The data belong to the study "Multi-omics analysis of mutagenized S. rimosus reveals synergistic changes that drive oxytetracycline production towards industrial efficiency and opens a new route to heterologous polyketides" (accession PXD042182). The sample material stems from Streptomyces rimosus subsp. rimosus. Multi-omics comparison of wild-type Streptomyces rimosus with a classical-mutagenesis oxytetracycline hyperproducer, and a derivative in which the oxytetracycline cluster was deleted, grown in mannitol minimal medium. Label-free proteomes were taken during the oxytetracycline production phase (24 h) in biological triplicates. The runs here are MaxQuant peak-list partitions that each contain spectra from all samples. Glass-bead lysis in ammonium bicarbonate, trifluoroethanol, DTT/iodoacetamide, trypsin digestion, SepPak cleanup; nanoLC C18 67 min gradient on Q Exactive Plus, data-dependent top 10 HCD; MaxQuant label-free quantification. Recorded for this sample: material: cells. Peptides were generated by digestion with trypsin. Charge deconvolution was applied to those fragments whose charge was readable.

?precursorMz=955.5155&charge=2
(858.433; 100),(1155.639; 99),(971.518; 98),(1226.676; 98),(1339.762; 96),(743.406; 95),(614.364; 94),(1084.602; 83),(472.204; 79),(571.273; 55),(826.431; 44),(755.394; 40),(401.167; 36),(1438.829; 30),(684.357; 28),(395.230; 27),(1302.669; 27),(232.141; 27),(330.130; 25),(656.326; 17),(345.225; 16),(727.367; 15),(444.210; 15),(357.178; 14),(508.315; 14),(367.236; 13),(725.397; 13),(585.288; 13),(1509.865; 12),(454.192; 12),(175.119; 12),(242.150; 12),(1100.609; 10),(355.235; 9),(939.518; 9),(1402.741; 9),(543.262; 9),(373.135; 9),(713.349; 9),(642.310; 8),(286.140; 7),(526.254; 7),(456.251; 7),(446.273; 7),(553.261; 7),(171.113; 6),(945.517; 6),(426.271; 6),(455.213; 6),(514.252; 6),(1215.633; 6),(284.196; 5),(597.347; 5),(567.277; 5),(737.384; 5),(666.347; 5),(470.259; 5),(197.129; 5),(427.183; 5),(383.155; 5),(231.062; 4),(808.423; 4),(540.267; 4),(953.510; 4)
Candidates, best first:
  DDVAAVLAALLDEPATIGR: secure, 99%
Elemental formula: C83H140N22O29 | Monoisotopic mass: 1909.0157 Da | Error: +0.4 ppm | Share of listed intensity explained: 84% | Bonds covered: 16 of 18 | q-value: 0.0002 | Protein match: Sugar epimerase YhfK (yhfK, A0ABY3Z3Z5) | Protein positions: 181-199
Marked peaks: 171.113 = internal VA, 175.119 = y1, 231.062 = b2, 232.141 = y2, 242.150 = internal VAA, 284.196 = internal AVL, 286.140 = internal DVA, 330.130 = b3, 345.225 = y3, 355.235 = internal AAVL, 357.178 = internal DVAA, 383.155 = b4-H2O, 401.167 = b4, 444.210 = a5, 446.273 = y4, 454.192 = b5-H2O, 455.213 = internal LDEP, 472.204 = b5, 553.261 = b6-H2O, 571.273 = b6, 614.364 = y6, 666.347 = b7-H2O, 684.357 = b7, 725.397 = y7-H2O, 737.384 = b8-H2O, 743.406 = y7, 755.394 = b8, 808.423 = b9-H2O, 826.431 = b9, 858.433 = y8, 939.518 = b10, 953.510 = y9-H2O, 971.518 = y9, 1084.602 = y10, 1155.639 = y11, 1226.676 = y12, 1339.762 = y13, 1438.829 = y14, 1509.865 = y15